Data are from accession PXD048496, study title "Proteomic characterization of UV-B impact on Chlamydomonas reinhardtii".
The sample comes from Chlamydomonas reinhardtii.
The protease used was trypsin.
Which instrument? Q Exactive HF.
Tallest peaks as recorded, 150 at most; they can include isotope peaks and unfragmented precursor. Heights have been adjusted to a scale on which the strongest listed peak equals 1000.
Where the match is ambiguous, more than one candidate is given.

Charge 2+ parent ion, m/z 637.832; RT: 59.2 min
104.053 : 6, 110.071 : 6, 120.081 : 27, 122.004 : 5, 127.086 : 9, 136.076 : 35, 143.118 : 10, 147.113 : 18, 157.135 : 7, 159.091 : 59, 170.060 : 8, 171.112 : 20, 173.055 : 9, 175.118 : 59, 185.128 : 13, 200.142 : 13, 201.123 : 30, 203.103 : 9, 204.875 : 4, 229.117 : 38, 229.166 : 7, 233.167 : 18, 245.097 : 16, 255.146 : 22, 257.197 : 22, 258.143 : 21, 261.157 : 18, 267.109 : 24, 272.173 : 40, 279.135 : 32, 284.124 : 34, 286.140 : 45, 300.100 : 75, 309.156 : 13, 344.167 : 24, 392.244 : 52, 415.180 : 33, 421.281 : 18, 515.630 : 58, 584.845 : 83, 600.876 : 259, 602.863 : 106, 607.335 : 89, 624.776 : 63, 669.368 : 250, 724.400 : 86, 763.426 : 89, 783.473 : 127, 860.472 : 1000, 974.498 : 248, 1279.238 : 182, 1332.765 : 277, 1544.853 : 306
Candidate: LGDEPGVFVWR (0.99)
Calculated mass: 1273.6455 Da
Explained intensity: 37%
Cleavages seen: 6 of 10
Protein match: Serine/threonine-protein phosphatase (CHLRE_01g050850v5, A0A2K3E839)
Residues: 673-683
Order not fixed by the main ion series: L1-G2, G6-V7, F8-W10
Peak labels:
- 120.081: immonium F
- 143.118: a2
- 159.091: immonium W
- 171.112: b2
- 175.118: y1
- 258.143: a3
- 284.124: internal EPG
- 286.140: b3
- 344.167: y2-17
- 415.180: b4
- 607.335: y4
- 763.426: y6
- 860.472: y7